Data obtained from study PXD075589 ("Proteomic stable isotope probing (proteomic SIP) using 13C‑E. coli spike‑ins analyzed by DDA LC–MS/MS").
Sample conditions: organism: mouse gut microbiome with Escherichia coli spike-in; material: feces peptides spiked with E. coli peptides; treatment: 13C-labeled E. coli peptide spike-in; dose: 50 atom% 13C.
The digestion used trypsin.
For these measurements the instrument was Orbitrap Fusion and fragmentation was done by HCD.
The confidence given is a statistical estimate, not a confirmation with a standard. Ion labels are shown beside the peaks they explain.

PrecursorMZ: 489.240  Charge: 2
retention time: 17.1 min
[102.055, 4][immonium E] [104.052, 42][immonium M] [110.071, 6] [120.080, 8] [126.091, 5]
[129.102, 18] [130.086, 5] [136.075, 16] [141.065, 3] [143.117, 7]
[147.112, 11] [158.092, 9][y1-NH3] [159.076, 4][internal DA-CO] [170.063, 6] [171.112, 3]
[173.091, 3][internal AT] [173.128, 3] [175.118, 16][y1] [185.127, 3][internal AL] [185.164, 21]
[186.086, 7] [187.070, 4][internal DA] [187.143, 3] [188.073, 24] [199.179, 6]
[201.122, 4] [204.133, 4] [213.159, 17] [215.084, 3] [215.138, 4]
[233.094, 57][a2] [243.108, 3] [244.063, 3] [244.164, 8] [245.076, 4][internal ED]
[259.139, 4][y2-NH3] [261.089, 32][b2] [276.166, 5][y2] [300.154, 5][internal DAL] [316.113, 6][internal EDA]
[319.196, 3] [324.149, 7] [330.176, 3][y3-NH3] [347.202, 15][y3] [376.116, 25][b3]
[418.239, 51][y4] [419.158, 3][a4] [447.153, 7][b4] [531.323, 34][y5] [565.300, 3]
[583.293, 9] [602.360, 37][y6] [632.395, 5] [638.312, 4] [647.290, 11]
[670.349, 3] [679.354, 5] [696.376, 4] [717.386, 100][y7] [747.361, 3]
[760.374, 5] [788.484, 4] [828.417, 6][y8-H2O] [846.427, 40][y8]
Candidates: {"MEDALAATR": "almost certain, 99%"}
Modified residues: none
Calculated monoisotopic mass: 976.4648 Da
Observed mass: 976.465 Da
Order not shown by the fragments: none